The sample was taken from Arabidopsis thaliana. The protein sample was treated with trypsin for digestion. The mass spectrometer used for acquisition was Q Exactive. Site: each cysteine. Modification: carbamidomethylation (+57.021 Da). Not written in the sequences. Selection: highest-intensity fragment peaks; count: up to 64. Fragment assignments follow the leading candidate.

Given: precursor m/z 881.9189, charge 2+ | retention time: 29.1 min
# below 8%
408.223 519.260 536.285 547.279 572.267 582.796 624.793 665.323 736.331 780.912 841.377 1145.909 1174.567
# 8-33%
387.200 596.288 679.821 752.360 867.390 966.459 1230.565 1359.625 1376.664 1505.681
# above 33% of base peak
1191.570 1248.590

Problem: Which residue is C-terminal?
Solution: Lysine, symbol K.

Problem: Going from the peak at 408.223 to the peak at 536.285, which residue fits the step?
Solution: The residue matching the gap of 128.062 is glutamine (Q), residue mass 128.059.

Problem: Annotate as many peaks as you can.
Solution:
| m/z | ion |
|---|---|
| 408.223 | y3+ +FNK |
| 536.285 | y4+ +Q |
| 665.323 | y5+ +E |
| 752.360 | y6+ +S |
| 867.390 | y7+ +D |
| 966.459 | y8+ +V |
| 1191.570 | y10+ +PQ |
| 596.288 | y10++ |
| 1248.590 | y11+ +G |
| 624.793 | y11++ |
| 1376.664 | y12+ +Q |
| 1505.681 | y13+ +E |
| 572.267 | b6+ |
| 519.260 | y4-NH3+ |
| 1230.565 | y11-H2O+ |
| 1359.625 | y12-NH3+ |
| 679.821 | y12-H2O++ |

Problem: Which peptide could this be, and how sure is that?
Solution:
- SGIEQGPQVDSEQFNK: 0.99

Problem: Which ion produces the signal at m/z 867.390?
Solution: The ion at m/z 867.390 is y7+, corresponding to the last 7 residues (DSEQFNK), charge 1+.

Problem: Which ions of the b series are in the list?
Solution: b6.

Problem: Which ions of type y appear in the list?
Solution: y3, y4, y5, y6, y7, y8, y10, y11, y12 and y13.